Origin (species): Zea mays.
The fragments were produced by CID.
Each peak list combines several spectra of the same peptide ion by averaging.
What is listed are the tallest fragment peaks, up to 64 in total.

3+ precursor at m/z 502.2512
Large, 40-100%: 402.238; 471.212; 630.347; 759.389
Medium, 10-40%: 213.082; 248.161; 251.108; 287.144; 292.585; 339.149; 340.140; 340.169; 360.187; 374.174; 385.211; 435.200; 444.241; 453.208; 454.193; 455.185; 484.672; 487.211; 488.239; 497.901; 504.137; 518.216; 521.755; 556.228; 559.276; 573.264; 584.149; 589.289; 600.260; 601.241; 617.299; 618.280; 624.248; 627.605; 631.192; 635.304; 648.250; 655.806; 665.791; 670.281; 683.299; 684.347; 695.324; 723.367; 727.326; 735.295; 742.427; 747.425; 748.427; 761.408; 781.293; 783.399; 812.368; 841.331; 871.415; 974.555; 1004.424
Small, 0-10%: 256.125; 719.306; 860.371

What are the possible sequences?
QVQDFQEEVVQR (almost certain)

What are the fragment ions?
385.211: y3-NH3+, 402.238: y3+, 471.212: b4+, 618.280: b5+, 630.347: y5+, 759.389: y6+, 1004.424: b8+

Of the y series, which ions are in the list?
y3, y5 and y6.

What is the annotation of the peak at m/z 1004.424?
The ion b8+ gives the peak at m/z 1004.424; it corresponds to the first 8 residues (QVQDFQEE), charge 1+.